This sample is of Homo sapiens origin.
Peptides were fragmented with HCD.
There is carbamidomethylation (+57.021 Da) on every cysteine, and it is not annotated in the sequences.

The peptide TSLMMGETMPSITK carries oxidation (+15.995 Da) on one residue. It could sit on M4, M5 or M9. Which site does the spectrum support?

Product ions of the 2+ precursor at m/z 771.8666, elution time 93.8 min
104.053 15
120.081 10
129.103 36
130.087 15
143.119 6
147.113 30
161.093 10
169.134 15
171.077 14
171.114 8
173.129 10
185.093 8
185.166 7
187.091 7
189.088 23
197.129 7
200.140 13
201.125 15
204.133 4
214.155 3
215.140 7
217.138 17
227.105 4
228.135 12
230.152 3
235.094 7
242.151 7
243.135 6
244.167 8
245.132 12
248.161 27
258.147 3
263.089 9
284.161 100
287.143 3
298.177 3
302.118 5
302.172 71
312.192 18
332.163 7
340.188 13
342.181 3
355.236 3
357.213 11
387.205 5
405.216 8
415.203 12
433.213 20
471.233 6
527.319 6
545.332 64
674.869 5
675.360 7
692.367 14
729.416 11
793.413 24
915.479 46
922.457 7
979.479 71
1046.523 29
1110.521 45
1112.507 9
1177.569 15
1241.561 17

Ion(s) y(6) at 692.367, y(7) at 793.413 and y(9) at 979.479: match for M9, no match for M5. What is seen for y(7) at 793.413, y(9) at 979.479 and y(10) at 1110.521 fits M9 and does not fit M4. It sits on M9: TSLMMGETM[Oxidation]PSITK.

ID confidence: 0.99
Matched peaks:
b(3)-H2O 284.16
b(3) 302.17
y(9) 979.48
y(5) 545.33
y(9)-CH4SO 915.48
y(10) 1110.52
y(1)-H2O 129.10
y(1) 147.11
y(10)-CH4SO 1046.52
y(2) 248.16
y(7) 793.41
b(2) 189.09
b(4) 433.21
int. LM-CO 217.14
y(11) 1241.56
y(1)-NH3 130.09
int. SL 201.13
y(11)-CH4SO 1177.57
imm(M) 104.05
b(2)-H2O 171.08
y(6) 692.37
b(4)-H2O 415.20
int. LM 245.13
y(7)-CH4SO 729.42
int. SL-CO 173.13
a(2) 161.09
int. MM 263.09
a(4) 405.22
int. PS 185.09
int. IT-H2O 197.13
y(8) 922.46
int. MM-CO 235.09
int. IT 215.14
int. SLM 332.16
y(5)-H2O 527.32
int. PSI 298.18
y(2)-H2O 230.15